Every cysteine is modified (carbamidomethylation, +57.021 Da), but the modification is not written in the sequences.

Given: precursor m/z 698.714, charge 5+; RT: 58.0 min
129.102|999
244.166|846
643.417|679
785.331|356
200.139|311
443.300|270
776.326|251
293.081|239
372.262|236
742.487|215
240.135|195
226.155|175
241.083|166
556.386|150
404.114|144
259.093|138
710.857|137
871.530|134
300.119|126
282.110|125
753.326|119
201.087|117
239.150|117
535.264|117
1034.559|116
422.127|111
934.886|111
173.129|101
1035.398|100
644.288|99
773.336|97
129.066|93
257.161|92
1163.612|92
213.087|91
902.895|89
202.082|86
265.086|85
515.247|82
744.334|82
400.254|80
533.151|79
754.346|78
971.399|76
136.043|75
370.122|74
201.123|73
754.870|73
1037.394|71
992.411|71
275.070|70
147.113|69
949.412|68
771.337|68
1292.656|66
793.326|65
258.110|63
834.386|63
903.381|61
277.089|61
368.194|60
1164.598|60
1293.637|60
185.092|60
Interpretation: KQEEEEM[Oxidation]DFRSGSPSDNSGAEEM[Dioxidation]EVSLAKPK [highly likely, 90%]
PTMs: oxidation on M7 and dioxidation on M23; Molecular formula: C141H225N39O60S2; Calculated monoisotopic mass: 3488.5195 Da; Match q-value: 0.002; Protein: RAC-alpha serine/threonine-protein kinase (AKT1, P31749); Organism: Homo sapiens; Order not fixed by the main ion series: K1-Q2, M7-D8, F9-S13, P14-D16, N17-S18, G19-A20
Peak annotations:
129.066	int. GA
129.102	y1-H2O+
147.113	y1+
173.129	int. SL-CO
185.092	b3-NH3++
200.139	int. AK
201.087	int. AE
201.123	int. SL
202.082	int. NS
226.155	y2-H2O+
239.150	b2-H2O+
240.135	b2-NH3+
241.083	int. EE-H2O
244.166	y2+
257.161	b2+
258.110	int. QE
259.093	int. EE
265.086	int. EM[Dioxidation]-CO
275.070	int. EM[Dioxidation]-H2O
277.089	int. EM[Oxidation]
282.110	int. PSD-H2O
293.081	int. EM[Dioxidation]
300.119	int. PSD
368.194	b3-H2O+
372.262	y3+
404.114	int. EEM[Dioxidation]-H2O
422.127	int. EEM[Dioxidation]
443.300	y4+
515.247	b4+
556.386	y5+
643.417	y6+
644.288	b5+
710.857	y13++
742.487	y7+
773.336	b6+
776.326	b21+++
785.331	b13++
871.530	y8+
934.886	b16++
949.412	y26+++
971.399	b8-CH4SO+
1034.559	y9+
1035.398	b8+
1163.612	y10+
1292.656	y11+

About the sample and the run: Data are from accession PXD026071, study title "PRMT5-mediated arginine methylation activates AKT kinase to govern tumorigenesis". Organism: Homo sapiens. Experimental condition: strain: HEK293T; material: cells; genotype: HA-AKT1 overexpression; time: 48 h post transfection; extract: HA immunoprecipitation, AKT1 gel band. The digestion used trypsin. The spectra come from Orbitrap Fusion Lumos, and fragmentation was by HCD.